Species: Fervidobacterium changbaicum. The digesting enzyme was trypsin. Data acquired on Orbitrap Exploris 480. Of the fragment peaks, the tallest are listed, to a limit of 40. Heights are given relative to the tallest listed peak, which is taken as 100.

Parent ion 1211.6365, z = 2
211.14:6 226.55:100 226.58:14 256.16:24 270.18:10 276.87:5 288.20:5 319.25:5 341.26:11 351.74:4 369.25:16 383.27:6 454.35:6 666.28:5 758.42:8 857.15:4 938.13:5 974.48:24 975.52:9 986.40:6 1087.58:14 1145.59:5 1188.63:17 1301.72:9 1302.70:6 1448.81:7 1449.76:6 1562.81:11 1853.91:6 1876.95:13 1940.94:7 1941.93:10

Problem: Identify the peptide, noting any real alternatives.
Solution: {"VGVLISSGM(ox)GGFLTLSEQNEVLR": "99%"}

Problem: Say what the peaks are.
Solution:
| m/z | ion |
|---|---|
| 256.16 | b(3) |
| 270.18 | internal GVL |
| 288.20 | y(2) |
| 341.26 | a(4) |
| 369.25 | b(4) |
| 383.27 | internal GVLI |
| 758.42 | y(6) |
| 974.48 | b(11) |
| 1087.58 | y(9) |
| 1188.63 | y(10) |
| 1301.72 | y(11) |
| 1562.81 | y(14) |
| 1853.91 | y(17) |
| 1876.95 | y(18)-CH4SO |
| 1940.94 | y(18) |
| 1941.93 | y(18) isotope |

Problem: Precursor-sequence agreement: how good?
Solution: We calculate m/z 1211.6360, so the error is +0.4 ppm.

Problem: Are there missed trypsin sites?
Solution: Missed cleavages: none.